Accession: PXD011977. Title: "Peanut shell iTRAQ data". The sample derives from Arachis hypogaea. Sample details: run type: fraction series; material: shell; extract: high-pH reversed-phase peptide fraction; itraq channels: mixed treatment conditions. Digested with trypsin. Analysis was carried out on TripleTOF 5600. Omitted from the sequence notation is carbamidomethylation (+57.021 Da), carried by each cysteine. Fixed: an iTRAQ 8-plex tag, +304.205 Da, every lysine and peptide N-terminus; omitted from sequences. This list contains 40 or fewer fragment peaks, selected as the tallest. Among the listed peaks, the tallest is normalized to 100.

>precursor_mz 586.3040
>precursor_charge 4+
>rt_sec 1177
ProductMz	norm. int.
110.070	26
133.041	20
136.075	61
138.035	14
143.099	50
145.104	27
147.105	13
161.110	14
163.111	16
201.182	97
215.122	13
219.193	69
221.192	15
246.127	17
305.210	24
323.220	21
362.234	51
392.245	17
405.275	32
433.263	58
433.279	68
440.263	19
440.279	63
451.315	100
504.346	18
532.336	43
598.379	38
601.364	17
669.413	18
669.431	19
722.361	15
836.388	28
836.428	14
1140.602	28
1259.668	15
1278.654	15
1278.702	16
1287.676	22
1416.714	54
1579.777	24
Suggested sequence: GAVCLDGSPPAYHFDK [fairly high]
Modifications: only the fixed ones | Elemental formula: C91[13C]14H160N26[15N]2O30S | Calculated monoisotopic mass: 2341.1986 Da | Mass error: -5.0 ppm | Explained intensity: 34% | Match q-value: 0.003 | Observed mass: 2341.187 Da | Order taken from the database: C4-S8, P9-D15
Marked peaks: immonium H (110.070) | immonium Y (136.075) | whole tag (305.210) | b1 (362.234) | a2 (405.275) | b2 (433.279) | y1 (451.315) | a3 (504.346) | b3 (532.336) | y8 (1278.702)